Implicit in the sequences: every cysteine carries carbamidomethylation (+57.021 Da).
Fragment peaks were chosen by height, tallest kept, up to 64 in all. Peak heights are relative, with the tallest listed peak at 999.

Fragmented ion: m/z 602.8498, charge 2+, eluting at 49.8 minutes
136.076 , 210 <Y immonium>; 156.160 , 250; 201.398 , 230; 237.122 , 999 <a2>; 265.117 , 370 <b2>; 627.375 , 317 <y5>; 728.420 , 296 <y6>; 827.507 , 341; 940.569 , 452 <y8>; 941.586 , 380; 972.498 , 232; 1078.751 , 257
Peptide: TYLVTPELLR (90%)
Error: -1.1 ppm
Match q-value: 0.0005
Source protein: Lysine-specific demethylase 4 (jmjd-2, Q9U297)
Residues: 322-331
Organism: Caenorhabditis elegans
Order not shown by the fragments: T1-Y2, L3-V4, P6-R10

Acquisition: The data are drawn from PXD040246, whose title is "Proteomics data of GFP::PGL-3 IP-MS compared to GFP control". The sample comes from Caenorhabditis elegans. Recorded for this sample: material: embryos; treatment: heat stress (26 °C); extract: GFP-Trap immunoprecipitation. Enzyme: trypsin. Run on Orbitrap Exploris 480, fragmented with HCD.